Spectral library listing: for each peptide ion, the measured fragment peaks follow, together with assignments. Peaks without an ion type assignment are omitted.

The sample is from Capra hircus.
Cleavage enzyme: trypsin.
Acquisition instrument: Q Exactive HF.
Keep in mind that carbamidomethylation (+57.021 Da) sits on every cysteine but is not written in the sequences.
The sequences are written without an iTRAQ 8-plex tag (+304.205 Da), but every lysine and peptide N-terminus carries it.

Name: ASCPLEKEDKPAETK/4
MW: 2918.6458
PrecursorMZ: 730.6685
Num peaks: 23
102.055 116 Imm-E
133.043 365 Imm-C(cam)
298.141 129 internal PAE
305.209 573 intact tag
340.186 124 internal PLE
348.251 125 a1
376.246 999 b1
445.269 217 b2-H2O
451.314 465 y1
463.279 354 b2
552.363 396 y2
595.312 312 a3
605.299 132 b3-H2O
623.310 760 b3
641.396 339 y6++
677.375 144 internal KED
681.404 173 y3
752.445 142 y4
762.420 160 b8++
819.930 364 b9++
833.445 245 b5
849.494 841 y5
1226.172 106 b14-H2O++
Probability: 0.99